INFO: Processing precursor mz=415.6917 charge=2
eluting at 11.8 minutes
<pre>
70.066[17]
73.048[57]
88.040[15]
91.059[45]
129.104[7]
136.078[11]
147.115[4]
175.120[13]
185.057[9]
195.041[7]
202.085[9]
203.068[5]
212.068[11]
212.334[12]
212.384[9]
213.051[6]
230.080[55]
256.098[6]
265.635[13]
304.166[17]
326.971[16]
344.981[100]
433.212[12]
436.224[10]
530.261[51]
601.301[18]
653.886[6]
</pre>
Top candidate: DNAPEER 99%
Formula: C32H51N11O15
Error: +14.7 ppm
Explained intensity: 44%
Cleavages seen: 5 of 6
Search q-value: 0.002
Protein match: Elongation factor Tu, mitochondrial (TUFM, P49411)
Protein positions: 99-105
Organism: Homo sapiens
Peptide ends: one end was not made by the enzyme
Order not fixed by the main ion series: D1-N2
Fragment matches: 175.120 is y1, 304.166 is y2, 433.212 is y3, 530.261 is y4, 265.635 is y4++, 601.301 is y5, 230.080 is b2, 212.068 is b2-H2O, 213.051 is b2-NH3, 88.040 is a1, 202.085 is a2, 70.066 is imm. P

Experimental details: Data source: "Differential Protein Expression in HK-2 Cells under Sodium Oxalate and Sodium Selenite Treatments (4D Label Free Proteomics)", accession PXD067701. Sample from Homo sapiens. Sample details: strain: HK-2; material: cells. Proteolysis: trypsin. MS2 spectra: HCD, acquired on Q Exactive.